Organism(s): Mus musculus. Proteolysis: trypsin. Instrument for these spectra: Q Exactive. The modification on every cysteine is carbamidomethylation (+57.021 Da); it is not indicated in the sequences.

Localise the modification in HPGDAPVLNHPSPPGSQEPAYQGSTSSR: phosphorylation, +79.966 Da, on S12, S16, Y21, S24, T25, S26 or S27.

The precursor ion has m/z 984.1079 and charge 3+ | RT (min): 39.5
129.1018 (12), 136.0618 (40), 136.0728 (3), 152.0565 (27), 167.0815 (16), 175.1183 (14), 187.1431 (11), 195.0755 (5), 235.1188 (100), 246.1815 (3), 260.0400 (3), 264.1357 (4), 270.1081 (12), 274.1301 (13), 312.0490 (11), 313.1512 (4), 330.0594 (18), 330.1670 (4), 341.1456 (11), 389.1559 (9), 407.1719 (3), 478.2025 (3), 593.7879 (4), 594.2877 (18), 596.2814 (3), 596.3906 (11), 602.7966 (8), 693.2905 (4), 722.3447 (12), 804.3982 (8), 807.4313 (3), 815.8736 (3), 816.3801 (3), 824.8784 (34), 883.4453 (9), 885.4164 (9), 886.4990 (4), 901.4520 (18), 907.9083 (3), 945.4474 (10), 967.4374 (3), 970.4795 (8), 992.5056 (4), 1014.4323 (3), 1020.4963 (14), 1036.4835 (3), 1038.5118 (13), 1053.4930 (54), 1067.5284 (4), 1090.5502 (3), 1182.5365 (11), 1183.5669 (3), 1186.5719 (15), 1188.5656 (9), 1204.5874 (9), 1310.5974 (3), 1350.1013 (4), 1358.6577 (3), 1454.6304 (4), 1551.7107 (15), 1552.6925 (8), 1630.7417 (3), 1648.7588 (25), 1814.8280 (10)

It is S12, and not S16, that fits y16(2+) at 824.8784, y15 at 1551.7107 and y16 at 1648.7588. y16(2+) at 824.8784, y10 at 1053.4930 and y16 at 1648.7588 will fit S12 but will not fit Y21. The ion evidence from y16(2+) at 824.8784, y10 at 1053.4930 and y16 at 1648.7588 matches a modified S12 and not a modification on S24. Result: site S12, HPGDAPVLNHPS(+79.97)PPGSQEPAYQGSTSSR.

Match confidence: very high
Marked peaks: 175.1183 (y1); 594.2877 (y6); 722.3447 (y7); 885.4164 (y8); 1053.4930 (y10); 1182.5365 (y11); 1310.5974 (y12); 1454.6304 (y14); 1551.7107 (y15); 1648.7588 (y16); 824.8784 (y16(2+)); 235.1188 (b2); 407.1719 (b4); 478.2025 (b5); 901.4520 (b9); 1038.5118 (b10); 1036.4835 (y10-NH3); 1630.7417 (y16-H2O); 815.8736 (y16-H2O(2+)); 816.3801 (y16-NH3(2+)); 1814.8280 (y18-H3PO4); 907.9083 (y18-H3PO4(2+)); 1350.1013 (y26-NH3(2+)); 274.1301 (b3-H2O); 389.1559 (b4-H2O); 883.4453 (b9-H2O); 1020.4963 (b10-H2O); 1204.5874 (b12-H3PO4); 602.7966 (b12-H3PO4(2+)); 270.1081 (PGD internal); 341.1456 (PGDA internal); 136.0728 (immonium Y)